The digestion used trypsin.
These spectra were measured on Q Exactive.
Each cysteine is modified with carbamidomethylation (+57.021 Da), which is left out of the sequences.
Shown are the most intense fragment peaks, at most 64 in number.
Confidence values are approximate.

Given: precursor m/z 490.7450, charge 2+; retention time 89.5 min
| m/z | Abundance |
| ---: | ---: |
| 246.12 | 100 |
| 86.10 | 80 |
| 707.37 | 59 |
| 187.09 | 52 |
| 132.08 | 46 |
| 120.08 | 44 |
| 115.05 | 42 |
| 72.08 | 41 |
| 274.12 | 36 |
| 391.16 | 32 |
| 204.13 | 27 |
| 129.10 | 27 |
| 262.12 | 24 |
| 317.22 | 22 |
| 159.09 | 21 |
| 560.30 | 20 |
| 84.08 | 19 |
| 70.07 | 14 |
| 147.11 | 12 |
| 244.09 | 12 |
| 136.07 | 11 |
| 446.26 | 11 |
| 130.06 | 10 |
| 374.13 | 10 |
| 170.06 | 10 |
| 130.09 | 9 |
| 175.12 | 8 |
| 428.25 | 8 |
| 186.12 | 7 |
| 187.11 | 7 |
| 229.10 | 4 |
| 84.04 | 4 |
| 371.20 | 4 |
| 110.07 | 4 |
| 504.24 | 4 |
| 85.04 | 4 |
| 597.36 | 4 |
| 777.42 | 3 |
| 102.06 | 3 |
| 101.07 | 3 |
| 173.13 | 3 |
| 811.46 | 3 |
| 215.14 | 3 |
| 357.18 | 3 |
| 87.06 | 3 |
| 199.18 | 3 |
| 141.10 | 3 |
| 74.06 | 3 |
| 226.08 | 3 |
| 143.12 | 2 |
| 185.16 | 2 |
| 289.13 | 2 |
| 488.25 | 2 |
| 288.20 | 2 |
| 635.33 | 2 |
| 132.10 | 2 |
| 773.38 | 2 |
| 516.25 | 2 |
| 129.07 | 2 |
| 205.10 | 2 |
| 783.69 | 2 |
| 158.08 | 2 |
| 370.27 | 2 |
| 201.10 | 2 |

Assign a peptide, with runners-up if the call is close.
SWFNELGK (near certain)

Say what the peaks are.
a2 (246.12), imm. L/I (86.10), y6 (707.37), imm. F (120.08), b2 (274.12), int FNE (391.16), y2 (204.13), y1-H2O (129.10), int FN (262.12), y3 (317.22), imm. W (159.09), y5 (560.30), imm. K-NH3 (84.08), y1 (147.11), int NE (244.09), y4 (446.26), y1-NH3 (130.09), y4-H2O (428.25), y2-H2O (186.12), y2-NH3 (187.11), imm. E-H2O (84.04), int FNEL (504.24), imm. E (102.06), int NEL (357.18), imm. N (87.06)

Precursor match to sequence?
The mass error is -0.9 ppm, as the calculated m/z is 490.7454.